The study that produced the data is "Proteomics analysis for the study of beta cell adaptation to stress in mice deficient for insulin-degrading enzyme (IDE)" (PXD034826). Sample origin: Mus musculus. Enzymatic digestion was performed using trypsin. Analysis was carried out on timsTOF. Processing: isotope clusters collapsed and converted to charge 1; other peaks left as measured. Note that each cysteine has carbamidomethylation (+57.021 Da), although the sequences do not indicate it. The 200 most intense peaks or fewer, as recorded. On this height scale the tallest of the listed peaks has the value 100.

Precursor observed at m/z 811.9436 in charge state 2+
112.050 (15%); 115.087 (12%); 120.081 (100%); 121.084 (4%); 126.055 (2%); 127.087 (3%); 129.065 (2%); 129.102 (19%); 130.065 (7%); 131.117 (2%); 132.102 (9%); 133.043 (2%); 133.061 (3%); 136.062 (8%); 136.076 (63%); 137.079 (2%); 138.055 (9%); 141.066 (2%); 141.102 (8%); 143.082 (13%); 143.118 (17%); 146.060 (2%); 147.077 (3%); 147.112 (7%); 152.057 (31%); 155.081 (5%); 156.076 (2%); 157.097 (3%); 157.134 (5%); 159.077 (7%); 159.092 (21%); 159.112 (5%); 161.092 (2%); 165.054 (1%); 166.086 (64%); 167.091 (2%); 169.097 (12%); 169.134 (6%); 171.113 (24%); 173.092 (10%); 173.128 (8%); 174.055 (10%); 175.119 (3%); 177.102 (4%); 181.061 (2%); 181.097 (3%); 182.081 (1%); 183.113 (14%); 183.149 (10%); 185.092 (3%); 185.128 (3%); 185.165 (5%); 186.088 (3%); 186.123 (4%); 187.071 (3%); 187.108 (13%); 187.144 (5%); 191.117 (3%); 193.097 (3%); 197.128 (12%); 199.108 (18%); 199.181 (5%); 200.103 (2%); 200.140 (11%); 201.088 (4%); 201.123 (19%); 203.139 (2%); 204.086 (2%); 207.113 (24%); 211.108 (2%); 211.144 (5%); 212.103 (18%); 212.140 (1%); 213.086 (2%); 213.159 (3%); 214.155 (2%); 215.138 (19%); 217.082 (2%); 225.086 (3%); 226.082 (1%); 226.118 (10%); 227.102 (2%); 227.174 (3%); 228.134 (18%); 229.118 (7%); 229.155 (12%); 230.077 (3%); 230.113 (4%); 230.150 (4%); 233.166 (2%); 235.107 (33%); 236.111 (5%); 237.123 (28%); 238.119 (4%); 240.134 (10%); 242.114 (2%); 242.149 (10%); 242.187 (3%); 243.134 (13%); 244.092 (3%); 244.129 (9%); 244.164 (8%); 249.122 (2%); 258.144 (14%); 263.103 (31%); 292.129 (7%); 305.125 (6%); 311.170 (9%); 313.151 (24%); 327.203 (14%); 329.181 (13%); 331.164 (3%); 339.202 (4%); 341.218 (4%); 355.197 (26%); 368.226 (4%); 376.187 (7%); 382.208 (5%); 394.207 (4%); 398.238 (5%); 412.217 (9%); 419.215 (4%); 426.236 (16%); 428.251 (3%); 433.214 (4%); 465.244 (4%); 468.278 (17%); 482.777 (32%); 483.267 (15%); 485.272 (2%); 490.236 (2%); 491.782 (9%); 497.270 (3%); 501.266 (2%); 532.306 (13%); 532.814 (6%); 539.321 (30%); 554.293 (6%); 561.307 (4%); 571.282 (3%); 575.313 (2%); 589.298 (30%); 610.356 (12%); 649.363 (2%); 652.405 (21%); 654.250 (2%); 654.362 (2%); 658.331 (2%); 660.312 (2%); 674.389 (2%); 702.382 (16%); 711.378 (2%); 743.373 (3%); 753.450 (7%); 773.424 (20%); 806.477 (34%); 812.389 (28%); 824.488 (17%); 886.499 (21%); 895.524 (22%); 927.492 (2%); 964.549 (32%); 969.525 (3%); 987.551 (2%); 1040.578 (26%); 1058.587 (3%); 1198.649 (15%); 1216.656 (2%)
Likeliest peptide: YAPTGVIAITAASVAAF, firm
Molecular formula: C76H119N17O22 | Precursor error: +0.7 ppm | Intensity explained: 39% | Backbone bonds with an ion: 11 of 16 | Protein match: Protein disulfide-isomerase A2 (Pdia2, D3Z6P0) | Residues: 350-366 | Taxon: Mus musculus | Peptide ends: one end was not made by the enzyme
Ions assigned: F immonium 120.08, F immonium isotope 121.08, Y immonium 136.08, Y immonium isotope 137.08, y1 166.09, y1 isotope 167.09, a2 207.11, internal AAS-H2O 212.10, internal TAA-H2O 226.12, internal AAS 230.11, b2 235.11, b2 isotope 236.11, y2 237.12, internal TGV-H2O 240.13, internal VAA 242.15, internal TAA 244.13, internal TGV 258.14, internal AASV 329.18, internal TAAS 331.16, internal GVIA 341.22, internal PTGV 355.20, internal PTGVI 468.28, b5 490.24, internal PTGVIA 539.32, a6 561.31, b6-H2O 571.28, b6 589.30, a7 674.39, b7 702.38, b8 773.42, b9 886.50, b10 987.55, b11-H2O 1040.58, b11 1058.59, b13-H2O 1198.65, b13 1216.66